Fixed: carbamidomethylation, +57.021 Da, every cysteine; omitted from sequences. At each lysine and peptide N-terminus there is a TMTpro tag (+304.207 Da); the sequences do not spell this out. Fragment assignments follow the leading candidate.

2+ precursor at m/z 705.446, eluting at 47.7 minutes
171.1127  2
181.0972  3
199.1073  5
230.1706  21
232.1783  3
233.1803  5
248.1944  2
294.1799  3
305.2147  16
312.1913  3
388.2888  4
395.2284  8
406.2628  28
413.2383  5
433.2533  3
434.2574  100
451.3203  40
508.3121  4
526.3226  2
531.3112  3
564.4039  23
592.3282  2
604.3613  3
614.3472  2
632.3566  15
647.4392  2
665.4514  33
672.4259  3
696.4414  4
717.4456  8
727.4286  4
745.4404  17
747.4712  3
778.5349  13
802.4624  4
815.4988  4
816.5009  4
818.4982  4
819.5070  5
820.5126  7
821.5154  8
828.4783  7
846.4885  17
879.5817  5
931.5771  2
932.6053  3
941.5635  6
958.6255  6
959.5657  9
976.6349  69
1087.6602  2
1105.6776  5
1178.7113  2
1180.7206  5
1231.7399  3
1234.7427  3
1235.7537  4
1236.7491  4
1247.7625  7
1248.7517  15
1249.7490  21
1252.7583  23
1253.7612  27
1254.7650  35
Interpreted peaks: 451.3203 [y(1)]; 564.4039 [y(2)]; 665.4514 [y(3)]; 778.5349 [y(4)]; 879.5817 [y(5)]; 976.6349 [y(6)]; 434.2574 [b(1)]; 531.3112 [b(2)]; 632.3566 [b(3)]; 745.4404 [b(4)]; 846.4885 [b(5)]; 959.5657 [b(6)]; 647.4392 [y(3)-H2O]; 958.6255 [y(6)-H2O]; 614.3472 [b(3)-H2O]; 727.4286 [b(4)-H2O]; 828.4783 [b(5)-H2O]; 941.5635 [b(6)-H2O]; 406.2628 [a(1)]; 604.3613 [a(3)]; 717.4456 [a(4)]; 818.4982 [a(5)]; 931.5771 [a(6)]; 696.4414 [p-H2O^2+]; 171.1127 [int(PT-CO)]; 181.0972 [int(PT-H2O)]; 199.1073 [int(PT)]; 294.1799 [int(PTL-H2O)]; 312.1913 [int(PTL)]; 413.2383 [int(PTLT)]; 526.3226 [int(PTLTL)]; 305.2147 [intact tag]
Shortlist:
1) EPTLTLK, probability 70%
2) EPTLTIK, probability 30%
Leucine and isoleucine cannot be told apart here.
Observed mass: 1408.877 Da

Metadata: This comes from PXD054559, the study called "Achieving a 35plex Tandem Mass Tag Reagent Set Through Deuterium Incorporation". The sample material stems from Homo sapiens. Experimental condition: material: cells. Protease: trypsin. Fragmented by HCD.